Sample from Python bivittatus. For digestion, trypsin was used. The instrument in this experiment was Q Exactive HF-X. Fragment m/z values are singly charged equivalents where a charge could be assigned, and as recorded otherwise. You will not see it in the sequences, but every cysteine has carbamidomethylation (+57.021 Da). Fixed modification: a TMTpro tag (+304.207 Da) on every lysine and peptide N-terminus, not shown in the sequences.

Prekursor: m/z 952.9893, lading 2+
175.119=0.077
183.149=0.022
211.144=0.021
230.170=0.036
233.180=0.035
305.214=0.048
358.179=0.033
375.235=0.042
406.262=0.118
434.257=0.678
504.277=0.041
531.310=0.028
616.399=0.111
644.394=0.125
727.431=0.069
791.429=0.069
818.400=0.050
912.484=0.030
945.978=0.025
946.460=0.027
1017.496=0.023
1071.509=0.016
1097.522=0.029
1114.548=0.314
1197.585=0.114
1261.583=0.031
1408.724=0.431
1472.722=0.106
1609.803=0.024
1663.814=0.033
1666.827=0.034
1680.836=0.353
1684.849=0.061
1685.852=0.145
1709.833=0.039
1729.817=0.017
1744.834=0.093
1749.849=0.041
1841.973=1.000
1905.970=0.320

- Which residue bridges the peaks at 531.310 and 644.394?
  With a residue mass of 113.084, leucine or isoleucine (L/I) matches the gap of 113.084.

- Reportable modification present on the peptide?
  Yes. On the peptide: oxidation on M4.

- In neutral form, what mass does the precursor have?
  From (m/z − 1.00728) × 2 we get 1903.964 Da.

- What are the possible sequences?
  EPIM[+15.9949]PAQGQEETVR, confident

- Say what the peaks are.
  175.119 = y1 | 305.214 = cleaved tag | 358.179 = int PIM[+15.9949] | 375.235 = y3 | 406.262 = a1 | 434.257 = b1 | 504.277 = y4 | 531.310 = b2 | 616.399 = a3 | 644.394 = b3 | 727.431 = b4-CH4SO | 791.429 = b4 | 818.400 = y7 | 946.460 = y8 | 1017.496 = y9 | 1097.522 = y10-NH3 | 1114.548 = y10 | 1197.585 = y11-CH4SO | 1261.583 = y11